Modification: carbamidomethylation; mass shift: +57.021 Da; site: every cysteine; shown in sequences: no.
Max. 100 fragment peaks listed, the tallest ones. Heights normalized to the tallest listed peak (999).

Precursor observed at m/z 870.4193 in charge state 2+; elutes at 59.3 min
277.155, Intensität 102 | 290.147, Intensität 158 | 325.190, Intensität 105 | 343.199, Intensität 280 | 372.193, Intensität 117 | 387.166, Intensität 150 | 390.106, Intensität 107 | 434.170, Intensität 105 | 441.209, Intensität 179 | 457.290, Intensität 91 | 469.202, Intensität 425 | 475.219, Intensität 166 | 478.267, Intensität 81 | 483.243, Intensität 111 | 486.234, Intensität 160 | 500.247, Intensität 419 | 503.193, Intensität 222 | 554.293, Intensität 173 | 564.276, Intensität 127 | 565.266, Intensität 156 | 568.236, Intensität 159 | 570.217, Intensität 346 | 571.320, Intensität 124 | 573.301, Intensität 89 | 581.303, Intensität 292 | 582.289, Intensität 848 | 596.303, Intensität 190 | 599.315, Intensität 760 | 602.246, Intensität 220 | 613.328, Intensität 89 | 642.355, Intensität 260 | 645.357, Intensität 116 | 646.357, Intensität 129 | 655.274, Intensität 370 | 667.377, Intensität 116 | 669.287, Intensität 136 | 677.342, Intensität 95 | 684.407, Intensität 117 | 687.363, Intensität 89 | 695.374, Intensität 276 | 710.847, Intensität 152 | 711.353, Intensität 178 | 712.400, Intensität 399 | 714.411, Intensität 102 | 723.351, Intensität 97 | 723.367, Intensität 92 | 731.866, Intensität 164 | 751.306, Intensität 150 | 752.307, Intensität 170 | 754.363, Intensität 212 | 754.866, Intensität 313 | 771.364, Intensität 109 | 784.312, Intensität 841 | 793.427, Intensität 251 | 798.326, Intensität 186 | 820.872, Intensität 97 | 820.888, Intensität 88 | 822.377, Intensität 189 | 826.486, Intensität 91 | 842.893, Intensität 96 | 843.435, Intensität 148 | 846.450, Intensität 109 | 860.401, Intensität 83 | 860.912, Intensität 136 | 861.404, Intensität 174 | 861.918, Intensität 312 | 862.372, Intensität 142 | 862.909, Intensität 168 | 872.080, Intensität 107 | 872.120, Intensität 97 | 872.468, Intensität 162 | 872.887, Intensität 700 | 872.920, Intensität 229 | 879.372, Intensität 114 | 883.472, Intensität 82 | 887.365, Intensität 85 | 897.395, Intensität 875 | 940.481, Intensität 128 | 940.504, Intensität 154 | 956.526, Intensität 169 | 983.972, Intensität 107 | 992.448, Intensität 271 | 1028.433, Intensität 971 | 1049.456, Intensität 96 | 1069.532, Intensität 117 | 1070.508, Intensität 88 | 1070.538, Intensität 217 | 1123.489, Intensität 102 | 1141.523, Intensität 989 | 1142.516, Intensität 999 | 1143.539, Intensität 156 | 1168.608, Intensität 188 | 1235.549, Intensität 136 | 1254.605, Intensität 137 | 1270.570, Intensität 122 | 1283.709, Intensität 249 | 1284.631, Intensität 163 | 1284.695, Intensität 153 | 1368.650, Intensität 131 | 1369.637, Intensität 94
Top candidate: VTGNNIIMLESYDDR
Match probability: 99%
Also possible: -
Elemental formula: C73H118N20O27S | Theoretical neutral mass: 1738.8196 Da | Precursor mass error: +2.6 ppm | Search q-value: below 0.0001 | Residues the ladder does not order: T2-N4, Y12-D13, D14-R15
Fragment matches: y2 at 290.147, b4 at 372.193, y3-H2O at 387.166, b5-NH3 at 469.202, b5 at 486.234, y4 at 568.236, a6 at 571.320, b6-H2O at 581.303, b6-NH3 at 582.289, b6 at 599.315, y5 at 655.274, a7 at 684.407, b7-NH3 at 695.374, b7 at 712.400, y6 at 784.312, y14++ at 820.888, b8 at 843.435, precursor-H2O++ at 861.404, y7 at 897.395, b9 at 956.526, y8 at 1028.433, y9 at 1141.523, y10 at 1254.605, y11 at 1368.650

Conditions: The sample analysed here came from Adineta vaga. Recorded for this sample: material: whole animal soluble protein extract. The protease here was trypsin. Instrument used: timsTOF Pro.